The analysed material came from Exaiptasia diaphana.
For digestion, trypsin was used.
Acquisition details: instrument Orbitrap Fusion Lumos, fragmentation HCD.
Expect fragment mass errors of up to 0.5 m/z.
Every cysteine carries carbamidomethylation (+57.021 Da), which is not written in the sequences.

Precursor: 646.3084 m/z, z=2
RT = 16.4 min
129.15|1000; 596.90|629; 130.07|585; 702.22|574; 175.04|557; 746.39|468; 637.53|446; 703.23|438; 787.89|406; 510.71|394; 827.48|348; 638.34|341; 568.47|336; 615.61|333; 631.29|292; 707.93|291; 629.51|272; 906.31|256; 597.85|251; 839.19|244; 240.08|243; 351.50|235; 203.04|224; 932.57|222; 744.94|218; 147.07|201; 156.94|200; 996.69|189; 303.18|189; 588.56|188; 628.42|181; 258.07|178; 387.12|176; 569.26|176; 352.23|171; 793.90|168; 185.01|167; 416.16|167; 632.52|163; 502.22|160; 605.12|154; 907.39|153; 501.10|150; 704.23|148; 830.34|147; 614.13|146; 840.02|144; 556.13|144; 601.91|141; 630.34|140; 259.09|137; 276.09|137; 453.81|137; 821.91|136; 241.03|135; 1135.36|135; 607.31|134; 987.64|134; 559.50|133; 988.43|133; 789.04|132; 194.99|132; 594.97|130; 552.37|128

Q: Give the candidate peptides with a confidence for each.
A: VGDNCDSQLKR
Est. probability: 99%

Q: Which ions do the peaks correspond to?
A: 129.15: a2; 596.90: y10++; 175.04: y1; 746.39: y6; 637.53: prec-H2O++; 510.71: y8++; 568.47: y9++; 631.29: y5; 906.31: y7; 156.94: b2; 303.18: y2; 416.16: y3; 907.39: y7 13C; 453.81: y7++; 1135.36: y9

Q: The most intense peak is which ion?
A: The annotation at m/z 129.15 is a2, which stands for the first 2 residues (VG), charge 1+, minus CO.

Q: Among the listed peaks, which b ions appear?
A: b2.

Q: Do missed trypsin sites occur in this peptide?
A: It contains 1, located after K10.